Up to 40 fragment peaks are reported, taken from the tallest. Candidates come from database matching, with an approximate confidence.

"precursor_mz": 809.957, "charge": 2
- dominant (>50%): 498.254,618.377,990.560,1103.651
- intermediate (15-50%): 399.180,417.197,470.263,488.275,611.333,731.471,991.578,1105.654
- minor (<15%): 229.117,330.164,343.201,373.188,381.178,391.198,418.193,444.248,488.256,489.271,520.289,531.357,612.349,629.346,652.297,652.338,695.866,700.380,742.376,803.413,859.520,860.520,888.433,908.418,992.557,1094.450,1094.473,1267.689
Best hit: SIESVIMQISATLVK
Reliability: 0.99
Other candidates: none in contention
Formula: C71H127N17O23S
Calculated mass: 1617.9011 Da
Matched intensity: 60%
Protein: Ubiquitin-conjugating enzyme E2 Q1 (UBE2Q1, Q7Z7E8)
Location: 365-379
Observed mass: 1617.899 Da
Assigned peaks: 330.16: b3, 373.19: internal-IMQ, 399.18: b4-H2O, 417.20: b4, 498.25: b5-H2O, 531.36: y5, 611.33: b6-H2O, 618.38: y6, 629.35: b6, 731.47: y7, 742.38: b7-H2O, 859.52: y8, 860.52: y8 isotope, 888.43: b8, 990.56: y9, 1103.65: y10

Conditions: The origin of the sample is Homo sapiens. The sample: material: esophagogastric junction tissue. Protein digestion was performed with trypsin. Acquired on autoflex.